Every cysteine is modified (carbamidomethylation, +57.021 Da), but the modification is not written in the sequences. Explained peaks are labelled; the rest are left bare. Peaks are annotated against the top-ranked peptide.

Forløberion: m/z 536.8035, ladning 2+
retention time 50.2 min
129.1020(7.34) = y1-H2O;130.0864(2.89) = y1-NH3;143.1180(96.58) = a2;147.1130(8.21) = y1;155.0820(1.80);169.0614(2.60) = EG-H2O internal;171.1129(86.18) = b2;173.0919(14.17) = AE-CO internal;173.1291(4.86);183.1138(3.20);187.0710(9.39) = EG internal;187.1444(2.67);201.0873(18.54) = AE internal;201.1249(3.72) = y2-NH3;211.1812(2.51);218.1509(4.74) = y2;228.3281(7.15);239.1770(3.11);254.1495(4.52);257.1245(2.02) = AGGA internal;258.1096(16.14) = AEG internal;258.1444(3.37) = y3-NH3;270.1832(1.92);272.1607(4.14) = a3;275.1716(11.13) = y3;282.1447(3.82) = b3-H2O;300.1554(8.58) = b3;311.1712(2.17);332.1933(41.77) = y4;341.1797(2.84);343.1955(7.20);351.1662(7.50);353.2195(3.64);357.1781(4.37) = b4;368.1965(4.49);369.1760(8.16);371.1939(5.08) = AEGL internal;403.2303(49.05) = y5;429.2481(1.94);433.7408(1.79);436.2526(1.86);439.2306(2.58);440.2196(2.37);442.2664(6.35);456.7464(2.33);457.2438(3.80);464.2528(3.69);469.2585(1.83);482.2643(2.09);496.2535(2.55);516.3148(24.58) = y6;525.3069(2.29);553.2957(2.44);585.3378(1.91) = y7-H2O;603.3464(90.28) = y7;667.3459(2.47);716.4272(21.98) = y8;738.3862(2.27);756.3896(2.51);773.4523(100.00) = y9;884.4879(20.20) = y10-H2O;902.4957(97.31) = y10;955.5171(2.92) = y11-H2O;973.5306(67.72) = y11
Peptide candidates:
#1 VAEGLSLAGGAK | 0.99
Mods: none
Calculated monoisotopic mass: 1071.5924 Da
Cleavages seen: 11 of 11
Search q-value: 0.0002
From protein: PilA2 (pilA2, B6SE74)
Residues: 40-51
Organism: Kingella kingae
Precursor neutral mass: 1071.592 Da
Residues the ladder does not order: none

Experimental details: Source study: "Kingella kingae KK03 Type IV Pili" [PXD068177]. Origin (species): Kingella kingae PYKK081. Pili sheared from plate-grown bacteria, ultracentrifuged and ammonium sulfate precipitated; PreOmics iST in-solution LysC/trypsin digestion; nano UPLC on Orbitrap Exploris 480, data-dependent acquisition; MaxQuant search. Conditions of this sample: strain: KK03; genotype: wild type; material: purified type IV pili; medium: chocolate agar. Proteins were digested with trypsin. Mass spectrometer used: Orbitrap Exploris 480.